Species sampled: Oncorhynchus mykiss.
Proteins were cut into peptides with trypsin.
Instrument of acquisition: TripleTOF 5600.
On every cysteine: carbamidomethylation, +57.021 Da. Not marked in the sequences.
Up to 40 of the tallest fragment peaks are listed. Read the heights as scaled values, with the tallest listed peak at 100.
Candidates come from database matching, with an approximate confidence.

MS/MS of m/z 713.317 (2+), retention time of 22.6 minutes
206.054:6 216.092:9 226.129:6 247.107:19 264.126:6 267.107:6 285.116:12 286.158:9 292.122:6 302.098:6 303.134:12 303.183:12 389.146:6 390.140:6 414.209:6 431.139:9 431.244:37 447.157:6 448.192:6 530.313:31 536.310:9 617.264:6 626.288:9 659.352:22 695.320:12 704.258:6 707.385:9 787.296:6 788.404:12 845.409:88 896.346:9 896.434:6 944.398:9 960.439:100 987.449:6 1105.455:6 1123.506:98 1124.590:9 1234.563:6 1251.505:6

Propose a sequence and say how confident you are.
{"SSQYDGEEVQQR": "99%"}

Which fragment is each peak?
mz,ion
285.116,b3-H2O
286.158,y2-NH3
302.098,internal DGE
303.134,b3
303.183,y2
414.209,y3-NH3
431.244,y3
448.192,b4-H2O
530.313,y4
626.288,y10²⁺
659.352,y5
788.404,y6
845.409,y7
896.346,b8
960.439,y8
1105.455,b10-H2O
1123.506,y9
1234.563,y10-NH3
1251.505,b11

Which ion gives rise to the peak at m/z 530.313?
m/z: 530.313 | Ion: y4 | Description: the last 4 residues (VQQR), charge 1+

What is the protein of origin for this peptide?
Spectrin, beta, non-erythrocytic 5 (A0A8C7TQQ7), residues 1653 to 1664 (not unique: other genes encoding it, 1).

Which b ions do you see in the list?
b3, b8 and b11.